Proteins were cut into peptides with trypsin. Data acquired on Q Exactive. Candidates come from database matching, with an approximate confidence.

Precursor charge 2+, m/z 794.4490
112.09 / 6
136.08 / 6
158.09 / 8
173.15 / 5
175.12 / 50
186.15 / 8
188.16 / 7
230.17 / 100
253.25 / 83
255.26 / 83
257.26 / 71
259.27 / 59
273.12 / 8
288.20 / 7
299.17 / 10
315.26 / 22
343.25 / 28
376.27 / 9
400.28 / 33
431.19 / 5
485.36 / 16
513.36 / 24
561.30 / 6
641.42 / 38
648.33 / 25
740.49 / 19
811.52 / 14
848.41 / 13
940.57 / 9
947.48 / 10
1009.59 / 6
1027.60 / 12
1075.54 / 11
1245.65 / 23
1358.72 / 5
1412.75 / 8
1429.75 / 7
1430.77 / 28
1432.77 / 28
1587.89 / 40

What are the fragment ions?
[(112.09, "imm. R-NH3"), (158.09, "y1-NH3"), (175.12, "y1"), (230.17, "intact tag"), (273.12, "y2-NH3"), (299.17, "internal GIQ"), (315.26, "a1"), (343.25, "b1"), (400.28, "b2"), (431.19, "y4-NH3"), (485.36, "a3"), (513.36, "b3"), (561.30, "y5"), (641.42, "b4"), (648.33, "y6"), (740.49, "b5"), (811.52, "b6"), (848.41, "y8"), (940.57, "b7"), (947.48, "y9"), (1009.59, "b8-H2O"), (1027.60, "b8"), (1075.54, "y10"), (1245.65, "y12"), (1587.89, "precursor")]

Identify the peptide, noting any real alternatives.
  (tmt)-LGIQVAESIGTDR (prob. 99%)

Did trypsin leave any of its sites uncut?
None were missed.

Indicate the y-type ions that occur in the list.
y1, y5, y6, y8, y9, y10 and y12.